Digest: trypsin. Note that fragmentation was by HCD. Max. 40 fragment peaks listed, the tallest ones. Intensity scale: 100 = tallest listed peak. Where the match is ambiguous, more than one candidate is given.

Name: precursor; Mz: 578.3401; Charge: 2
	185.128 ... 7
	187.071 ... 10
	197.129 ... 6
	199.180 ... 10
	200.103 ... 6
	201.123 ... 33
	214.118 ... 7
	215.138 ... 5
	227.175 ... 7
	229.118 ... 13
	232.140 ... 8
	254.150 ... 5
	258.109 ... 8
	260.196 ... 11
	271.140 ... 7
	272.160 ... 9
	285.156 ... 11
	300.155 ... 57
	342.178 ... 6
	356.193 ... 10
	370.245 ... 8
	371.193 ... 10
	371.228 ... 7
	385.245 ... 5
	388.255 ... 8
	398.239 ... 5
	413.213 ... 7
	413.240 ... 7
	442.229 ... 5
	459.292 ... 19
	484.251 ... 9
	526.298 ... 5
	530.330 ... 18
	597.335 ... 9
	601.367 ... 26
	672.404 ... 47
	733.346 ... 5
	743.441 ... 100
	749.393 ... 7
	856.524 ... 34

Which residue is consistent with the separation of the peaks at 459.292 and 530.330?
The peaks are 71.038 apart, matching alanine (A) with residue mass 71.037.

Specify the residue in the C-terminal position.
That is lysine (K).

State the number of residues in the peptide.
Length: 12 residues.

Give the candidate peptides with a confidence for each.
ADIIAAAAAQIK
Est. probability: 99%

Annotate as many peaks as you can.
260.196 (y2), 388.255 (y3), 459.292 (y4), 530.330 (y5), 601.367 (y6), 672.404 (y7), 743.441 (y8), 856.524 (y9), 187.071 (b2), 300.155 (b3), 413.240 (b4), 370.245 (y3-H2O), 371.228 (y3-NH3), 272.160 (a3), 385.245 (a4), 185.128 (internal IA), 199.180 (internal II-CO), 200.103 (internal AQ), 201.123 (internal DI-CO), 214.118 (internal AAA), 227.175 (internal II), 229.118 (internal DI), 271.140 (internal AAQ), 285.156 (internal AAAA), 342.178 (internal AAAQ)

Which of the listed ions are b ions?
b2, b3 and b4.